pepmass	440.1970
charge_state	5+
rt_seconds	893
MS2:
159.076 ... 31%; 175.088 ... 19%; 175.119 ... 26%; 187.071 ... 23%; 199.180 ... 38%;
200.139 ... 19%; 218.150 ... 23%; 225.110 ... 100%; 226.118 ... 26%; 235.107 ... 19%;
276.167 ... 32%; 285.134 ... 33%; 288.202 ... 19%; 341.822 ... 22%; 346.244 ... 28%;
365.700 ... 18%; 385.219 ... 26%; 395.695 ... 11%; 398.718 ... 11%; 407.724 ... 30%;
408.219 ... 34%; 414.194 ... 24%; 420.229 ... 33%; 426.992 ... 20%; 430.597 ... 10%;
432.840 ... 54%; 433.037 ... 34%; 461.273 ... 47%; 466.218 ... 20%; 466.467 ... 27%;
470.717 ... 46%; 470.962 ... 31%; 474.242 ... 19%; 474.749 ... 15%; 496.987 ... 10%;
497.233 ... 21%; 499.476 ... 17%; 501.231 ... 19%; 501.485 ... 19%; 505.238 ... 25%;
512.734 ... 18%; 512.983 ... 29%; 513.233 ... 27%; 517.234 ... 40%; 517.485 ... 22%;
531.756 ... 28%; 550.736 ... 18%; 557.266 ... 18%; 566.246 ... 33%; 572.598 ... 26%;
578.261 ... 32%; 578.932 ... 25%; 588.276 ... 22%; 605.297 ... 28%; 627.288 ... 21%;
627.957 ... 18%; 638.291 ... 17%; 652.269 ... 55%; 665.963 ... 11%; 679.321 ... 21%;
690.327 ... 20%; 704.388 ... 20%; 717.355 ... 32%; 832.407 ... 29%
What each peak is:
| m/z | ion |
|---|---|
| 175.088 | a2 |
| 200.139 | y2-H2O |
| 218.150 | y2 |
| 346.244 | y3 |
| 407.724 | y7-H2O++ |
| 408.219 | y7-NH3++ |
| 461.273 | y4 |
| 474.242 | y8++ |
| 531.756 | y9++ |
| 578.261 | y14+++ |
| 627.288 | y15+++ |
| 704.388 | y6 |
Best candidate: MADFHKEEM(ox)DDQDKDKAK
Confidence: likely
Also possible: M(ox)ADFHKEEMDDQDKDKAK [unlikely]
Same sequence; the site is what is uncertain.
Source protein: Thyroid hormone receptor-associated protein 3 (THRAP3, Q9Y2W1); Species: Homo sapiens; Neutral mass: 2195.949 Da

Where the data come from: Organism(s): Homo sapiens. Experimental condition: strain: SNU175. Protease for the digest: trypsin. The method of fragmentation was HCD.